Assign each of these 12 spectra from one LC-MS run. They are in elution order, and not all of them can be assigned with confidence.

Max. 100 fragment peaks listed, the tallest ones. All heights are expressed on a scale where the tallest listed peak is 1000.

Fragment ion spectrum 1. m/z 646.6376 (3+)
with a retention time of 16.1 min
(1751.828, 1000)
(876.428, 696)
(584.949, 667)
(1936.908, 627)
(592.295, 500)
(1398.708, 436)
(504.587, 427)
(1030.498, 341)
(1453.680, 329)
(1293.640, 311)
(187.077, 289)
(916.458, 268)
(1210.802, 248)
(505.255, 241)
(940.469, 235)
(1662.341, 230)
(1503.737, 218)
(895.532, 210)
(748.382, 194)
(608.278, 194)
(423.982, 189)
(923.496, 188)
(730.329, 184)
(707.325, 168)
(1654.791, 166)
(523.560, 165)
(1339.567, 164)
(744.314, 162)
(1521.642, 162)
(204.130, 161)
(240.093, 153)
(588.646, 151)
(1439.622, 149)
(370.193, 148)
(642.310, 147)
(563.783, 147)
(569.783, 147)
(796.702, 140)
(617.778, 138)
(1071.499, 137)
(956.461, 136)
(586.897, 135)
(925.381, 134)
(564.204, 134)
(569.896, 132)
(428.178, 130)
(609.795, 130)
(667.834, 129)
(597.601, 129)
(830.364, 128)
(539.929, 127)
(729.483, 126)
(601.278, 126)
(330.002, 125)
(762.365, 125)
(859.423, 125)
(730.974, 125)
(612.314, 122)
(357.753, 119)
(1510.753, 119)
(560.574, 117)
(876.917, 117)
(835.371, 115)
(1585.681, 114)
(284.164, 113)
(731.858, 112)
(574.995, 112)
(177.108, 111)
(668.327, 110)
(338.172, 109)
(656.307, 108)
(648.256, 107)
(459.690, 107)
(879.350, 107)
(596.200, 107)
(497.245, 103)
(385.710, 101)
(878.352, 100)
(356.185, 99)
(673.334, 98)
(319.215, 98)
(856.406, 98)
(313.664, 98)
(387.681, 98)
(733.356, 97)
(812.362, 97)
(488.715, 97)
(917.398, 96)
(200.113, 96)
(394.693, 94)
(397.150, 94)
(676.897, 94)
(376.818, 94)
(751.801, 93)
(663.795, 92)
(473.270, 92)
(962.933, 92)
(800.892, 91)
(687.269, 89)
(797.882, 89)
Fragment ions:
| m/z | ion |
|---|---|
| 1751.828 | y(19) |
| 876.428 | y(19)++ |
| 592.295 | y(12)++ |
| 1293.640 | y(13)-H2O |
| 916.458 | y(9) |
| 1654.791 | y(18) |
| 563.783 | y(11)++ |
| 428.178 | b(5) |
| 762.365 | y(7) |
| 859.423 | y(8) |
| 1510.753 | y(16) |
| 338.172 | y(6)++ |
| 656.307 | y(13)++ |
| 812.362 | b(10) |
Putative peptide: GEPGSAGAQGPP[Oxidation]GPSGEEGKR (70%); or something else (30%)
Precursor neutral mass: 1936.891 Da

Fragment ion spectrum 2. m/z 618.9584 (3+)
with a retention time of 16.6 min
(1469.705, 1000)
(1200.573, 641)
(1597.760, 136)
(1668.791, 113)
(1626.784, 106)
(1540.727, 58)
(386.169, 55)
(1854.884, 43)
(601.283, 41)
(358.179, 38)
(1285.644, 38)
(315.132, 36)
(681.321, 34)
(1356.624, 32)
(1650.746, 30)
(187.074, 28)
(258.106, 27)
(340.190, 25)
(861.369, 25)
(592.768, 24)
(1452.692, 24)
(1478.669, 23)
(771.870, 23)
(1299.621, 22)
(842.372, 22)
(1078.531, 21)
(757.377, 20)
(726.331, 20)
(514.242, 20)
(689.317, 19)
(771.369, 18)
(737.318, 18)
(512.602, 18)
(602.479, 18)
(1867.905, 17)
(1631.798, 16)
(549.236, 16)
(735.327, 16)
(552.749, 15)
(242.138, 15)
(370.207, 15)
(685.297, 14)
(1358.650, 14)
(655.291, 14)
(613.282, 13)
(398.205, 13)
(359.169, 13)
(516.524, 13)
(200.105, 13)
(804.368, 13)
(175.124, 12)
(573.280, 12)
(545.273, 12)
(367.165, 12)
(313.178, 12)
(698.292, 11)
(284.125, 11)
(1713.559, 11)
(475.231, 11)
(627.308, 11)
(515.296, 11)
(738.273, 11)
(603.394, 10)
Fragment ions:
| m/z | ion |
|---|---|
| 1469.705 | y(16) |
| 1200.573 | y(13) |
| 1597.760 | y(18) |
| 1668.791 | y(19) |
| 1540.727 | y(17) |
| 386.169 | b(5) |
| 315.132 | b(4) |
| 1356.624 | y(15) |
| 187.074 | b(2) |
| 258.106 | b(3) |
| 861.369 | y(9) |
| 1452.692 | y(16)-NH3 |
| 1299.621 | y(14) |
| 689.317 | y(7) |
| 613.282 | precursor-NH3+++ |
| 200.105 | internal AGA |
| 545.273 | y(5) |
Putative peptide: GEAGAP[Oxidation]GVPGGKGDSGAP[Oxidation]GER (70%); or something else (30%)
Precursor neutral mass: 1853.853 Da

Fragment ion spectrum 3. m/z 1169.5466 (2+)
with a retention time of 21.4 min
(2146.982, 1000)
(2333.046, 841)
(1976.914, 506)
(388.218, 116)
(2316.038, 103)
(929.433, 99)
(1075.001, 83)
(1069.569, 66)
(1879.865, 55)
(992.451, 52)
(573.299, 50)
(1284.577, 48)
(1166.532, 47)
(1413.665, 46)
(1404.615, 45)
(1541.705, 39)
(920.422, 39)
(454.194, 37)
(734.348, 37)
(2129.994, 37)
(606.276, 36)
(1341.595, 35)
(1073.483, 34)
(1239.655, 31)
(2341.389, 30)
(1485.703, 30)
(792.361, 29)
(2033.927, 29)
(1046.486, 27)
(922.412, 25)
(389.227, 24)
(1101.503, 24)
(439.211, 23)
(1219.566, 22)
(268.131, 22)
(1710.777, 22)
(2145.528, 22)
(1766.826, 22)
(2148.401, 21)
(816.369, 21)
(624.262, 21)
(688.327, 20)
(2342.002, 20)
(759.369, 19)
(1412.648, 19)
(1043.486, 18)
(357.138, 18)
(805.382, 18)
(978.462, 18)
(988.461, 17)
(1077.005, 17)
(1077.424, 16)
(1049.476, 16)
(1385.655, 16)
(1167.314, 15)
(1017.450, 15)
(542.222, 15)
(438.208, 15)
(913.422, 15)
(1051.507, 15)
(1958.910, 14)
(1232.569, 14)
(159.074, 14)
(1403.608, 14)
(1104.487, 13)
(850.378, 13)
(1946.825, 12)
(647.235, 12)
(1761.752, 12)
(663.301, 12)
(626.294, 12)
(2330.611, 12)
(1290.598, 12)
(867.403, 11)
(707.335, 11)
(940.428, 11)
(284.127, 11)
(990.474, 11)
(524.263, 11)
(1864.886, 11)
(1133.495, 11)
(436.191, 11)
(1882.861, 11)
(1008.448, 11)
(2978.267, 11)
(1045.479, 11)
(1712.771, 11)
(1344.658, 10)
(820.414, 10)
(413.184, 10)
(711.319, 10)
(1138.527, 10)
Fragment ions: no assignments
Putative peptide: unassigned
Precursor neutral mass: 2337.079 Da

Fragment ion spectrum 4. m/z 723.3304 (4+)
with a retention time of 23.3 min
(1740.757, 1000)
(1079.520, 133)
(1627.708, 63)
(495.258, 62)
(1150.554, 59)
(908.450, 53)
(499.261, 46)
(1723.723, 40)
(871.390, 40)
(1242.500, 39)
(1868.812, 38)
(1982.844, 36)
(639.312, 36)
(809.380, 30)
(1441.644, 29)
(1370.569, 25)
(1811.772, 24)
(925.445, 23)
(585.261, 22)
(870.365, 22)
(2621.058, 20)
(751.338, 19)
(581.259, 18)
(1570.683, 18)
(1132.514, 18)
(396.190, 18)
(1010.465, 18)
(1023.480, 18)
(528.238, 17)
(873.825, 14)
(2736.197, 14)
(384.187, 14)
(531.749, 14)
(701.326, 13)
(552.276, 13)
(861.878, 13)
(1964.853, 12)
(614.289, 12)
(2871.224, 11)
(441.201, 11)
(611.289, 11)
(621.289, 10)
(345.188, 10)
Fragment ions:
| m/z | ion |
|---|---|
| 1740.757 | y(18) |
| 1079.520 | b(13) |
| 1627.708 | y(17) |
| 495.258 | b(6) |
| 1150.554 | b(14) |
| 908.450 | b(11) |
| 499.261 | y(5) |
| 1723.723 | y(18)-NH3 |
| 871.390 | y(9) |
| 1868.812 | y(20) |
| 1982.844 | y(21) |
| 639.312 | b(8) |
| 809.380 | b(10) |
| 1441.644 | y(15) |
| 1811.772 | y(19) |
| 751.338 | y(24)+++ |
| 1570.683 | y(16) |
| 396.190 | b(5) |
| 1010.465 | b(23)++ |
| 2736.197 | y(30) |
| 384.187 | internal P[Oxidation]GVN |
| 701.326 | y(7) |
| 552.276 | b(7) |
| 861.878 | y(18)-H2O++ |
| 1964.853 | y(21)-H2O |
| 614.289 | y(6) |
| 345.188 | y(3) |
Putative peptide: GPP[Oxidation]GAVGSP[Oxidation]GVNGAP[Oxidation]GEAGRDGNP[Oxidation]GSDGPP[Oxidation]GR (65%); or something else (35%)
Precursor neutral mass: 2889.292 Da

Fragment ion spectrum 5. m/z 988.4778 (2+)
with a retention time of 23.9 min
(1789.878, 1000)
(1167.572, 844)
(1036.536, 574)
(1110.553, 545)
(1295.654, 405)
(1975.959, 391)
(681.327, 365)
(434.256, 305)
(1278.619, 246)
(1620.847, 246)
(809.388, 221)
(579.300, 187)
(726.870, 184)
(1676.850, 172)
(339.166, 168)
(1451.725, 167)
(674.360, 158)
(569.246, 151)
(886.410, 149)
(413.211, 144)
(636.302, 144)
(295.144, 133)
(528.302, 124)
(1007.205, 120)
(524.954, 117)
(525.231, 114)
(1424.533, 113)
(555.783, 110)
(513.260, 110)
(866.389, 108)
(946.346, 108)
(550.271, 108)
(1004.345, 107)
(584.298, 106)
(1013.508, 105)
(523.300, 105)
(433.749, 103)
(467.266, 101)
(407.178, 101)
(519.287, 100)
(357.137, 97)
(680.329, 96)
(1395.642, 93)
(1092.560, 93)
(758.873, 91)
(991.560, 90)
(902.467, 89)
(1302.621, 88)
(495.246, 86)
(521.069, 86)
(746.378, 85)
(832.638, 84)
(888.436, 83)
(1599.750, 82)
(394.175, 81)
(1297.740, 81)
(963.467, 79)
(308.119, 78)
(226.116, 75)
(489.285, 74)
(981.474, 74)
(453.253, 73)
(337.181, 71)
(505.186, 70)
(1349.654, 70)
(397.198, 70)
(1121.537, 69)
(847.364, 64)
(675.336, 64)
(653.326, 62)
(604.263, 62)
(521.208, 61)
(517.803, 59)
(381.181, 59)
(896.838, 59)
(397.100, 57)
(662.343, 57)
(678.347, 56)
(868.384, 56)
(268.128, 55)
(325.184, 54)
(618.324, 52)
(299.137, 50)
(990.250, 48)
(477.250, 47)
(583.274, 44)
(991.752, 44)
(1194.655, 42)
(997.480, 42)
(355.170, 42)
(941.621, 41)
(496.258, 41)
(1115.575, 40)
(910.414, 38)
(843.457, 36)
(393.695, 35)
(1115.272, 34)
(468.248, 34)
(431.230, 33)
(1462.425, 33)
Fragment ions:
| m/z | ion |
|---|---|
| 1789.878 | y(19) |
| 1167.572 | y(12) |
| 1110.553 | y(11) |
| 1295.654 | y(13) |
| 1975.959 | precursor |
| 681.327 | b(8) |
| 1278.619 | y(13)-NH3 |
| 809.388 | b(9) |
| 1676.850 | y(18) |
| 339.166 | internal P[Oxidation]GPA |
| 1451.725 | y(15) |
| 525.231 | b(6) |
| 555.783 | y(11)++ |
| 866.389 | b(10) |
| 584.298 | y(12)++ |
| 1013.508 | y(10) |
| 357.137 | b(4) |
| 1092.560 | y(11)-H2O |
| 746.378 | y(7) |
| 963.467 | b(11) |
| 489.285 | y(4) |
| 675.336 | y(6) |
| 653.326 | a(8) |
| 268.128 | internal P[Oxidation]GP |
| 618.324 | y(5) |
Putative peptide: GEP[Oxidation]GPAGVQGPP[Oxidation]GPAGEEGKR (70%); or something else (30%)
Precursor neutral mass: 1974.941 Da

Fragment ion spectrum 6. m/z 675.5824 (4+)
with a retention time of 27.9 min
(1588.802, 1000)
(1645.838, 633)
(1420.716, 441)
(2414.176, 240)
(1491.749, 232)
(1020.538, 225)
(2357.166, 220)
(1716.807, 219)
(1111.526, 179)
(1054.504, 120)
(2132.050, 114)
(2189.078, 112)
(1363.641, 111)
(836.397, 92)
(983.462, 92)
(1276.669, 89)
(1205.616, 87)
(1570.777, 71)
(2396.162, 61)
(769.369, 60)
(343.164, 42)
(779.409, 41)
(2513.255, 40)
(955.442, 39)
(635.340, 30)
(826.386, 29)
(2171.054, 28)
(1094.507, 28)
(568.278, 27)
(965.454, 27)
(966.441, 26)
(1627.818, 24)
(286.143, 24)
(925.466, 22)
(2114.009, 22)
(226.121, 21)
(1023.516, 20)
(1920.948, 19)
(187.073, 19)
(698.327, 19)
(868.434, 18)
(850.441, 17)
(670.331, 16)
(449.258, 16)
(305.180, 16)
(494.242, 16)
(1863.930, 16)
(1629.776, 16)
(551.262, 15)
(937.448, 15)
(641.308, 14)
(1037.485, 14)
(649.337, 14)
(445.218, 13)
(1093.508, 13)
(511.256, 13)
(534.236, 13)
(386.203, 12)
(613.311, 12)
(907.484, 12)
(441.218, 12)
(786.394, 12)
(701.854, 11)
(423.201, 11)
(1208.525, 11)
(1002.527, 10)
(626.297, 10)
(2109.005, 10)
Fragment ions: no assignments
Putative peptide: unidentified
Precursor neutral mass: 2698.300 Da

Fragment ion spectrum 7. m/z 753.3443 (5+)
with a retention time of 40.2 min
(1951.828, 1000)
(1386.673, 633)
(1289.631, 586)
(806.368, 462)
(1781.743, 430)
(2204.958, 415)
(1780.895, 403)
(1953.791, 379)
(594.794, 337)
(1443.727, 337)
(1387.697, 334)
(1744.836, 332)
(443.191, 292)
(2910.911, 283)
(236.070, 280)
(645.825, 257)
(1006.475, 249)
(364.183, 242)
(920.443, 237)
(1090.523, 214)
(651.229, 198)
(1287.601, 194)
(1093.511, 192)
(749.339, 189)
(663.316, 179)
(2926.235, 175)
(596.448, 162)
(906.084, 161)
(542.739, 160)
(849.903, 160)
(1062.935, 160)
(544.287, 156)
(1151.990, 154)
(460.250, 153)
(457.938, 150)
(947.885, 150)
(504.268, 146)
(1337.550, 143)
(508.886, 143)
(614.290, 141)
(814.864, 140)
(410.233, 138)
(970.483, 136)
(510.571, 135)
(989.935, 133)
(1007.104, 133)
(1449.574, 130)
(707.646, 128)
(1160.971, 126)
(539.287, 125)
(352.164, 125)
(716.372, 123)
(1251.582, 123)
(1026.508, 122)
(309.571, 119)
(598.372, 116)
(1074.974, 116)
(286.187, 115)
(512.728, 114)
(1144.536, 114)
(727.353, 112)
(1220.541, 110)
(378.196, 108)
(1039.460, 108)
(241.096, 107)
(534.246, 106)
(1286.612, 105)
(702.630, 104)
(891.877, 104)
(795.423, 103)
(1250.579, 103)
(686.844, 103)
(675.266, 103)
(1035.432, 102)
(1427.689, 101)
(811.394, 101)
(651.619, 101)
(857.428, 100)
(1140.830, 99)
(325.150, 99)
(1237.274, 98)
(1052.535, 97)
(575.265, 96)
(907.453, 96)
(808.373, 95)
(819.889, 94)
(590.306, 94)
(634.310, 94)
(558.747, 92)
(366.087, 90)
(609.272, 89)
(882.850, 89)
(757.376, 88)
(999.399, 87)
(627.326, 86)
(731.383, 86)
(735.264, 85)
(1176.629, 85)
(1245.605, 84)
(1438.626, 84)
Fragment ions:
| m/z | ion |
|---|---|
| 1386.673 | y(13) |
| 1289.631 | y(12) |
| 806.368 | y(7) |
| 1781.743 | b(18) |
| 1953.791 | b(20) |
| 1443.727 | y(14) |
| 1006.475 | y(9) |
| 749.339 | y(6) |
| 1151.990 | b(24)-NH3++ |
| 286.187 | y(2)-NH3 |
| 675.266 | b(7) |
| 325.150 | internal GPP[Oxidation]G |
| 634.310 | y(5) |
| 882.850 | b(18)-NH3++ |
Putative peptide: GDP[Oxidation]GFQGAHGEP[Oxidation]GSRGEP[Oxidation]GDP[Oxidation]GPVGPP[Oxidation]GLSIGDEDSKR (25%); or something else (75%)
Precursor neutral mass: 3761.685 Da

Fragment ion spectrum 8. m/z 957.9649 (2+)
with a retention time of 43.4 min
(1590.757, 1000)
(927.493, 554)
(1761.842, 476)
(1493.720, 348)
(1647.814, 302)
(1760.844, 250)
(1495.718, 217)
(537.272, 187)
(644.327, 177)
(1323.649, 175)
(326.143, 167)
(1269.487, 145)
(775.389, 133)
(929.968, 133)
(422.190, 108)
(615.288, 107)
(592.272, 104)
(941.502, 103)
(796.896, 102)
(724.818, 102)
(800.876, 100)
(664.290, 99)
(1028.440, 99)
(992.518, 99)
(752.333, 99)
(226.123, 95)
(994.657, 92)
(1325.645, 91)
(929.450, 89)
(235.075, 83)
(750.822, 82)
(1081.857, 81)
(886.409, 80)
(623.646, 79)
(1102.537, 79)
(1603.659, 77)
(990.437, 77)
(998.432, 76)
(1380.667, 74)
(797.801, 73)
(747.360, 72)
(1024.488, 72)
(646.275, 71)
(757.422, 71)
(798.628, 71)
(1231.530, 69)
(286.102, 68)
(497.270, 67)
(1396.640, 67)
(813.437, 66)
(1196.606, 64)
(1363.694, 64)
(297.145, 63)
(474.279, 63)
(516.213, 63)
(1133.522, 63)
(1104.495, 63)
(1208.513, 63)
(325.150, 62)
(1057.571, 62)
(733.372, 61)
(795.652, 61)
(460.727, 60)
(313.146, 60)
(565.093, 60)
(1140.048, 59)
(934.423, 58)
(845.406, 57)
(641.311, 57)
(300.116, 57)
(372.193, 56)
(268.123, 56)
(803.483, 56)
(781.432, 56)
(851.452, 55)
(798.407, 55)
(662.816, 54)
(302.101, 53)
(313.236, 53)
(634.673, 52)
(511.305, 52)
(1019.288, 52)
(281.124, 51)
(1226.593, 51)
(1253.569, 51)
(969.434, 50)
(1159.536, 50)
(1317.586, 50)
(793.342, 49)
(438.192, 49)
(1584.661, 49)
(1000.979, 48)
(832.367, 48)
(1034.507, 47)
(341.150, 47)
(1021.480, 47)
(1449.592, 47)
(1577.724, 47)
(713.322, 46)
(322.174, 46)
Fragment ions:
| m/z | ion |
|---|---|
| 1590.757 | y(16) |
| 927.493 | y(9) |
| 1761.842 | y(18) M+1 |
| 1493.720 | y(15) |
| 1647.814 | y(17) |
| 1760.844 | y(18) |
| 644.327 | y(6) |
| 1323.649 | y(13) |
| 592.272 | b(7) |
| 929.450 | y(19)++ |
| 1380.667 | y(14) |
| 747.360 | y(15)++ |
| 757.422 | y(7) |
| 325.150 | b(4) |
| 300.116 | internal P[Oxidation]GE |
| 1226.593 | y(12) |
| 1253.569 | b(14)-H2O |
Putative peptide: GPP[Oxidation]GPP[Oxidation]GPP[Oxidation]GEP[Oxidation]GLP[Oxidation]GIEGR (70%); or something else (30%)
Precursor neutral mass: 1913.915 Da

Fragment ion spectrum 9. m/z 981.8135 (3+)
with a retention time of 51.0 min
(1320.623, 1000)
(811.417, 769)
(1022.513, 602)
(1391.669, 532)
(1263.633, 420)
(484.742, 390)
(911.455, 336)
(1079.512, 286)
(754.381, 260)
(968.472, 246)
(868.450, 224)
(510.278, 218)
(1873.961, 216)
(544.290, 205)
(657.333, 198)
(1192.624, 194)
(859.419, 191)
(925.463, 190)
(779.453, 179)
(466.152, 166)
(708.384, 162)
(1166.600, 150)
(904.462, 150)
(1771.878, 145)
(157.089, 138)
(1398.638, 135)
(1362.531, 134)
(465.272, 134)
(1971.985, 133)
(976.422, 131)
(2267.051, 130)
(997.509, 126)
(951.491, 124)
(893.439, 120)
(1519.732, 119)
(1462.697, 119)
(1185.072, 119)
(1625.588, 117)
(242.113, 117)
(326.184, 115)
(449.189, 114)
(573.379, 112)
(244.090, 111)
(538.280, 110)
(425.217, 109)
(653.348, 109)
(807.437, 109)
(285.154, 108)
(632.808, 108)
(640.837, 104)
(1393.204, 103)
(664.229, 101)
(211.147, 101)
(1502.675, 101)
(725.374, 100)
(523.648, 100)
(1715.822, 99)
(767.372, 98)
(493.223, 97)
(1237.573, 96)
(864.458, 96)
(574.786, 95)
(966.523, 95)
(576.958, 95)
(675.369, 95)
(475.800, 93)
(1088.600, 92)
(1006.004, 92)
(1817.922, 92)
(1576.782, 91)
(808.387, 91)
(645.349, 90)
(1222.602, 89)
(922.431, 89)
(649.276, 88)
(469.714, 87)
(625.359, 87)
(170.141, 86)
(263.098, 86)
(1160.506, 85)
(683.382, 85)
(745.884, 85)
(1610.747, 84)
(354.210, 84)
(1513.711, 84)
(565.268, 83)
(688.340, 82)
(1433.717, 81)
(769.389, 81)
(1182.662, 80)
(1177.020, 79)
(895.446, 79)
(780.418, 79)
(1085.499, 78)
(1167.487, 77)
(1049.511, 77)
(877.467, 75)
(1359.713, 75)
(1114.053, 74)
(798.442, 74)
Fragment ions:
| m/z | ion |
|---|---|
| 811.417 | y(9) |
| 1022.513 | y(11) |
| 1391.669 | b(15)-NH3 |
| 1079.512 | y(12) |
| 754.381 | y(8) |
| 868.450 | b(9) |
| 544.290 | y(6) |
| 657.333 | y(7) |
| 925.463 | b(10) |
| 1519.732 | b(17)-NH3 |
| 242.113 | internal AGP[Oxidation] |
| 285.154 | internal NGI |
| 574.786 | y(13)-H2O++ |
| 769.389 | b(8) |
Putative peptide: GP[Oxidation]KGENGIVGP[Oxidation]TGP[Oxidation]VGAAGP[Oxidation]SGPNGPP[Oxidation]GPAGSR (35%); or something else (65%)
Precursor neutral mass: 2942.419 Da

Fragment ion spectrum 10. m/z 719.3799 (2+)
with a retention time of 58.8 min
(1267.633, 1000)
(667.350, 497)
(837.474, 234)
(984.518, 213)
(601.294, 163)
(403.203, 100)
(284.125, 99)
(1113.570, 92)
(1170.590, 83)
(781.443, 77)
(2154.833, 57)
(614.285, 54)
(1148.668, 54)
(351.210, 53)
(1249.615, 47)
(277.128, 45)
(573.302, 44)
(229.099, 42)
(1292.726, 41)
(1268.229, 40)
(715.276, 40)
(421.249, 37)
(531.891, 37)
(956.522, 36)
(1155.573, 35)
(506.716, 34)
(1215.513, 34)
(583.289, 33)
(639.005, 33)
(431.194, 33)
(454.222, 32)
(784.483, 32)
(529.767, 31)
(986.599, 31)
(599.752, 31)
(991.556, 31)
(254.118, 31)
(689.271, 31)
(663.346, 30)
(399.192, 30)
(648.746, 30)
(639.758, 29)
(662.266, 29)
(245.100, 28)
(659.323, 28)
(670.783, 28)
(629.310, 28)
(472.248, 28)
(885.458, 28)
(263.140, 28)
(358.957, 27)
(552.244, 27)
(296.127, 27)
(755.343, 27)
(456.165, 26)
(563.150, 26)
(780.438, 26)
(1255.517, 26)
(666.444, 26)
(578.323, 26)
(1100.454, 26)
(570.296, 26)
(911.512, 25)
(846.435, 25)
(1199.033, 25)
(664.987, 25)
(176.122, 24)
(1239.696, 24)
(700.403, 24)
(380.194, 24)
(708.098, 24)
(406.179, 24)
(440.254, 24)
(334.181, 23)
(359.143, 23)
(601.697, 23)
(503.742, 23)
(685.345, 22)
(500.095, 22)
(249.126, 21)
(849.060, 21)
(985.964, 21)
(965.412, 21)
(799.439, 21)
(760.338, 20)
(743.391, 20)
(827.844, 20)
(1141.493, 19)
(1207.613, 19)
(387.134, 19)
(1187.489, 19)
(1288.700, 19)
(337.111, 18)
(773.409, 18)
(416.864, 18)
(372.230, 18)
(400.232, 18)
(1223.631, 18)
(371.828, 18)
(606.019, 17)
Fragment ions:
| m/z | ion |
|---|---|
| 1267.633 | y(13) |
| 667.350 | y(7) |
| 837.474 | y(9) |
| 984.518 | y(10) |
| 601.294 | b(6) |
| 284.125 | internal PGE |
| 1113.570 | y(11) |
| 1170.590 | y(12) |
| 1249.615 | y(13)-H2O |
| 573.302 | a(6) |
| 583.289 | b(6)-H2O |
| 431.194 | internal PGEF |
| 454.222 | b(5) |
| 780.438 | y(8) |
| 334.181 | y(7)++ |
| 400.232 | y(4) |
Putative peptide: GLPGEFGLP[Oxidation]GPAGPR (35%); or GLPGEFGLPGP[Oxidation]AGPR (35%); or GLPGEFGLPGPAGP[Oxidation]R (5%); or something else (25%)
The fragments leave the site open.
Precursor neutral mass: 1436.745 Da

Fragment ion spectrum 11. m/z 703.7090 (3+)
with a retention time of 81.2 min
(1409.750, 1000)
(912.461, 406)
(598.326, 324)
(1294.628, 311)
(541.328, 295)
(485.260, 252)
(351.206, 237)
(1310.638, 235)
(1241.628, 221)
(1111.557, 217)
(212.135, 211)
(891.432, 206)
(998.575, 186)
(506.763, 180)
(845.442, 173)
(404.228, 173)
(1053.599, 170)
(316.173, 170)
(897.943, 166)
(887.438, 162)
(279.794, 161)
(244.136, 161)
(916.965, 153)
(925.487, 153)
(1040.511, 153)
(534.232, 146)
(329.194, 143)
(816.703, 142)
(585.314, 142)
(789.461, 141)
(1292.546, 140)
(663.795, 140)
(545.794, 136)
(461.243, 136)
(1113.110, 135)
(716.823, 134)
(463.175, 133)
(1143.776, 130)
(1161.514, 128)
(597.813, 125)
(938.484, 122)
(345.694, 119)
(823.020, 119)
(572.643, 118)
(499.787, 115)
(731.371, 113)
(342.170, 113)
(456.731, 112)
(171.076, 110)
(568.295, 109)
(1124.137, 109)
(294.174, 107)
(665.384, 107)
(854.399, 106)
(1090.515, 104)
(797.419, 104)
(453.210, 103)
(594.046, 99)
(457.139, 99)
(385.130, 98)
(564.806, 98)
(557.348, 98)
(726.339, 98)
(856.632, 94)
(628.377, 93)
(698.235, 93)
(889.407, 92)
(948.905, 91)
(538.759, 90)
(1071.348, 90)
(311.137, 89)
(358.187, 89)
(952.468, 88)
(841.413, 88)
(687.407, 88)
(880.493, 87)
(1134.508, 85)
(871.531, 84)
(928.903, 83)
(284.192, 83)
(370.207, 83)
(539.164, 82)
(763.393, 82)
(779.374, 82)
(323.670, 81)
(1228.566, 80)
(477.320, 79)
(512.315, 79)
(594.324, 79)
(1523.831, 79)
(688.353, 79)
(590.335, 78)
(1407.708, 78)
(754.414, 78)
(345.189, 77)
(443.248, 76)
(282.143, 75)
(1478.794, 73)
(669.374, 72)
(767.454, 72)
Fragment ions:
| m/z | ion |
|---|---|
| 912.461 | b(9) |
| 351.206 | b(4) |
| 1310.638 | b(13) |
| 1111.557 | b(11) |
| 998.575 | y(9) |
| 1040.511 | b(10) |
| 585.314 | b(6) |
| 841.413 | b(8) |
Putative peptide: GPPVSFQQAQAQAVLQQAQL (75%); or something else (25%)
Precursor neutral mass: 2108.105 Da

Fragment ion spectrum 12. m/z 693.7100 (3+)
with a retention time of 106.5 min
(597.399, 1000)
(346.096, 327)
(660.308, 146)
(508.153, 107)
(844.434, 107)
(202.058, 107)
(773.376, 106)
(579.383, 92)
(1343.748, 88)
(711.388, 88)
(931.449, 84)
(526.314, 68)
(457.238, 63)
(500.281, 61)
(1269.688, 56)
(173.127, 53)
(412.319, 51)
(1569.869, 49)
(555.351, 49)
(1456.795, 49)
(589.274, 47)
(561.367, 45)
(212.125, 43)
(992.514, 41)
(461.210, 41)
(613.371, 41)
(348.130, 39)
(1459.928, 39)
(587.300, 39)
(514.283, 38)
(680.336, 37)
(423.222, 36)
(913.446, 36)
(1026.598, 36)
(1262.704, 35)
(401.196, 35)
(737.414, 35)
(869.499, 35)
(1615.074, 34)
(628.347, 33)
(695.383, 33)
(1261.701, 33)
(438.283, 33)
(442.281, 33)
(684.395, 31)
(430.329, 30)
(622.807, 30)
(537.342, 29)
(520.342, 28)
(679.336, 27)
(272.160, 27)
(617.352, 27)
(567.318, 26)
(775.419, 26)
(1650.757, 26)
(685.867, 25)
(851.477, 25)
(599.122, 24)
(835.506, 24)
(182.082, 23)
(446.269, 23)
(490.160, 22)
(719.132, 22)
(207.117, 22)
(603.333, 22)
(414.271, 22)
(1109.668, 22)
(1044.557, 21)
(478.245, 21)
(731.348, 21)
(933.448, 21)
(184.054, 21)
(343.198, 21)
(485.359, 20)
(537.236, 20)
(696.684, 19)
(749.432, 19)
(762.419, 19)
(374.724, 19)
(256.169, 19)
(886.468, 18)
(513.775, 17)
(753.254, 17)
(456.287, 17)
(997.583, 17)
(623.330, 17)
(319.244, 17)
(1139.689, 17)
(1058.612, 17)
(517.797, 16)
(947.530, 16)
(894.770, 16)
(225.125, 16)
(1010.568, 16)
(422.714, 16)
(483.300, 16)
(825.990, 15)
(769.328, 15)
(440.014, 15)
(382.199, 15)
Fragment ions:
| m/z | ion |
|---|---|
| 660.308 | b(6) |
| 844.434 | b(8) |
| 773.376 | b(7) |
| 931.449 | b(9) |
| 1569.869 | b(15) |
| 1456.795 | b(14) |
| 589.274 | b(5) |
| 461.210 | b(4) |
| 348.130 | b(3) |
| 913.446 | b(9)-H2O |
| 835.506 | y(7) |
| 182.082 | y(1) |
| 1044.557 | b(10) |
| 623.330 | y(5) |
| 382.199 | y(3) |
Putative peptide: AEM[Oxidation]LQALASLEAVLLQTVY (99%)
Mods: oxidation on M3; Explained intensity: 17%; Protein: Heparan sulfate proteoglycan 2 (Hspg2, F1LTJ5); Position in protein: 696-714; Precursor neutral mass: 2078.108 Da; Peptide ends: one end was not made by the enzyme; Residues whose order the peaks leave open: A1-M3, E11-A12, V13-L14, T17-V18

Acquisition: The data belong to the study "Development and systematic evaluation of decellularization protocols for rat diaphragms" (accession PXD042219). Sample: Rattus norvegicus. The study compares decellularization protocols for rat diaphragms using 1% or 0.1% sodium dodecyl sulfate or 4% sodium deoxycholate, applied by orbital shaking or retrograde perfusion through the vena cava. Decellularized matrices were assessed by DNA quantification, biomechanics, histology, electron microscopy and proteomics. Protein digestion was performed with trypsin. For these measurements the instrument was impact II.